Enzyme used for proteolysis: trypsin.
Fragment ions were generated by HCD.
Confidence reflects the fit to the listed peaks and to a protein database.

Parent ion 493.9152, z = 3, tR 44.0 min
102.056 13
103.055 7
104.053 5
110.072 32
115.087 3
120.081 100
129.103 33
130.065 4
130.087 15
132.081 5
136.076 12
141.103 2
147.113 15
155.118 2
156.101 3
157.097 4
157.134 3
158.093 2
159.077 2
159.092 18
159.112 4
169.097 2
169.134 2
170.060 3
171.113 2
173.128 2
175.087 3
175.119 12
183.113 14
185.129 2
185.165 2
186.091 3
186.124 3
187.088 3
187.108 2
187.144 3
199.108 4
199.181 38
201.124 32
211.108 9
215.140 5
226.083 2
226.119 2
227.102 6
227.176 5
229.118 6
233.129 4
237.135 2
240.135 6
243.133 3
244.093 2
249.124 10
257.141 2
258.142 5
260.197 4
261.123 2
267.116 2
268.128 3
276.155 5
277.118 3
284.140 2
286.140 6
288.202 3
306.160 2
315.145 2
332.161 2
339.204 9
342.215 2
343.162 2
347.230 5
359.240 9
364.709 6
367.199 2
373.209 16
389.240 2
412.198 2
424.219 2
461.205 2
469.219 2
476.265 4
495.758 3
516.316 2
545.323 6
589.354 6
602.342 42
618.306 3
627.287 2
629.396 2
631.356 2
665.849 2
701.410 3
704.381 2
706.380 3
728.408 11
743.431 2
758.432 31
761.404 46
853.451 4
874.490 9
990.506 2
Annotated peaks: {"y1 +K": 147.113, "y2 +E": 276.155, "y3 +P": 373.209, "y3(2+)": 187.108, "y6 +GYL": 706.380, "y7 +F": 853.451, "y8 +H": 990.506, "y8(2+)": 495.758, "b2 +FE": 277.118, "b5 +NVH": 627.287, "y1-18": 129.103, "y1-17": 130.087, "y2-18": 258.142, "a2": 249.124, "int(ENV)": 343.162, "imm(E)": 102.056, "imm(H)": 110.072, "imm(F)": 120.081, "imm(Y)": 136.076}
Ranked matches: {"FENVHFGYLPEK": "highly likely, 85%"}
Chemical formula: C71H98N16O19
Bonds covered: 7 of 11
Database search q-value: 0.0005
Residues whose order the peaks leave open: F1-E2, N3-V4, G7-L9